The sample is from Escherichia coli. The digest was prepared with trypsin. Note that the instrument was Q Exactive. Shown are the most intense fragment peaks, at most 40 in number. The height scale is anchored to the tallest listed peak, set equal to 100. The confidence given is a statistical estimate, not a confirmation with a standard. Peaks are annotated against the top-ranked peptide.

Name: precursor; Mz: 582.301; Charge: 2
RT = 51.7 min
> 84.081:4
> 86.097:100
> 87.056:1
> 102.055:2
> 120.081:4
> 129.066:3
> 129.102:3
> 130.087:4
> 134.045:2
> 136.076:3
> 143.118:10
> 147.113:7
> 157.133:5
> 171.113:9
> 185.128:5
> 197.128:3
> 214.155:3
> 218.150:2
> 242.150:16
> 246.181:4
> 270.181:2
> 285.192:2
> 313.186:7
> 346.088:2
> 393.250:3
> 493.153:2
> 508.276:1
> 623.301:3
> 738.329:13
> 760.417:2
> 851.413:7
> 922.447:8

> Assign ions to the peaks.
147.113 -> y1 +K, 246.181 -> y2 +V, 393.250 -> y3 +F, 508.276 -> y4 +N(+0.98), 623.301 -> y5 +D, 738.329 -> y6 +N(+0.98), 851.413 -> y7 +L, 922.447 -> y8 +A, 129.066 -> b2 +AG, 242.150 -> b3 +I, 313.186 -> b4 +A, 129.102 -> y1-H2O, 130.087 -> y1-NH3, 214.155 -> a3, 285.192 -> a4, 143.118 -> internal GI-CO, 157.133 -> internal IA-CO, 171.113 -> internal GI, 185.128 -> internal IA, 346.088 -> internal N(+0.98)DN(+0.98), 493.153 -> internal N(+0.98)DN(+0.98)F, 84.081 -> Imm-K-NH3, 86.097 -> Imm-L/I, 120.081 -> Imm-F

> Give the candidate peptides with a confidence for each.
1. AGIALN(+0.98)DN(+0.98)FVK - 99%